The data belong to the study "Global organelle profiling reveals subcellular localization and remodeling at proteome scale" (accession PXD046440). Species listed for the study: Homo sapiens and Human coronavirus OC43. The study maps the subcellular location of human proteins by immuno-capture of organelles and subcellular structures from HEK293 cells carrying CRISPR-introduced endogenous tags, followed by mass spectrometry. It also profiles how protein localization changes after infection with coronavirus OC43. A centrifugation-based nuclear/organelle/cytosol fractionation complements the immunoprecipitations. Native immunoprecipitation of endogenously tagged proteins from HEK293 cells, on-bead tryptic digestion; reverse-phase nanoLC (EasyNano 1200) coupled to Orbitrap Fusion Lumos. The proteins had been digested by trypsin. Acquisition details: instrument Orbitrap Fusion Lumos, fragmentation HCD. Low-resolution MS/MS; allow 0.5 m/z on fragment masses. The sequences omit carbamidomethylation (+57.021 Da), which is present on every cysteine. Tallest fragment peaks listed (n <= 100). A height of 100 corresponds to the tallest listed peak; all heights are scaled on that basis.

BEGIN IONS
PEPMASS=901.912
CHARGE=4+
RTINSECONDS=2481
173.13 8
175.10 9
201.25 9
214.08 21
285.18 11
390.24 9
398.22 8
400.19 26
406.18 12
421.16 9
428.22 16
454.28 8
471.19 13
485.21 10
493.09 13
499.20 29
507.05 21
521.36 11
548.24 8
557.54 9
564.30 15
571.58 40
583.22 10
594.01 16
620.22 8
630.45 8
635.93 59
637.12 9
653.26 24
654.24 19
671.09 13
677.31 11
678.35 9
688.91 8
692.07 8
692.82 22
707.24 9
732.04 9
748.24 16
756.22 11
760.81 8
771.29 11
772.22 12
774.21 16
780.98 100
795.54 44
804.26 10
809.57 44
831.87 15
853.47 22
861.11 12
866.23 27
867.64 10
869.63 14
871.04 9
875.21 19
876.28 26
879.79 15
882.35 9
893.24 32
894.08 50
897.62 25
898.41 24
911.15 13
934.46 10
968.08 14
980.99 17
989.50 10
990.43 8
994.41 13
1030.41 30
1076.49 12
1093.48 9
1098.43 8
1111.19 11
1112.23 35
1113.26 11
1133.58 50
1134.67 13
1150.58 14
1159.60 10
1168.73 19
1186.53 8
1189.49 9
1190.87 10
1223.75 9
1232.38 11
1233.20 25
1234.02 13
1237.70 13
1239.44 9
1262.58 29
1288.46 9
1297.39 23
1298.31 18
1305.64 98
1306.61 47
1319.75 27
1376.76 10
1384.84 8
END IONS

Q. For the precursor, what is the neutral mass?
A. Using (m/z − 1.00728) × 4, the mass is 3603.619 Da.

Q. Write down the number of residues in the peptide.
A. Residues: 33.

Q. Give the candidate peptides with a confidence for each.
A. {"RPLGFGSCHEELYSSRPYGALDSGFNSVDSGDK": 0.99}

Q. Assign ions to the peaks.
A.
- 635.93: b11 2+
- 571.58: b10 2+ or b5
- 1030.41: y20 2+
- 897.62: precursor-H2O 4+
- 1297.39: y24 2+
- 994.41: b9-H2O
- 406.18: y4
- 861.11: b15 2+ or b23 3+
- 521.36: y5
- 1189.49: b21 2+
- 707.24: y7
- 620.22: y6

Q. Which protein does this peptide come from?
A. DISP complex protein LRCH3 (LRCH3, Q96II8, Homo sapiens), residues 289 to 321.

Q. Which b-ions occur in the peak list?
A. b11 and b21.